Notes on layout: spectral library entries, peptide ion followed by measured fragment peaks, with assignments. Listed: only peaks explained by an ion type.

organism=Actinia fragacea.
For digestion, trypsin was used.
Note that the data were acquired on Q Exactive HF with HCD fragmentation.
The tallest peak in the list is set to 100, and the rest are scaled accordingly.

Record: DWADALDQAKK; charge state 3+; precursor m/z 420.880
129.103 57 y1-H2O
130.087 29 y1-NH3
147.113 52 y1
159.092 17 imm. W
258.109 29 int ADA
274.119 100 a2
275.208 18 y2
284.103 18 b2-H2O
302.114 24 b2
346.245 13 y3
351.711 12 y6++
387.230 19 y7++
436.232 10 y8-NH3++
444.743 14 y8++
456.294 24 y4-H2O
457.275 10 y4-NH3
474.304 17 y4
480.262 20 y9++
589.331 51 y5
702.415 36 y6
773.452 23 y7
888.479 9 y8
Confidence: high, 99%

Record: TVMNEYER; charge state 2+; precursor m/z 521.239
102.056 6 imm. E
104.053 15 imm. M
136.076 12 imm. Y
158.093 3 y1-NH3
173.129 100 a2
175.119 22 y1
183.113 3 b2-H2O
201.124 35 b2
244.094 2 int NE
246.091 3 int MN
304.163 3 y2
375.133 4 int MNE
467.226 9 y3
596.268 5 y4
693.283 4 y5-NH3
710.310 21 y5
824.324 4 y6-NH3
841.351 62 y6
940.415 2 y7
Confidence: high, 99%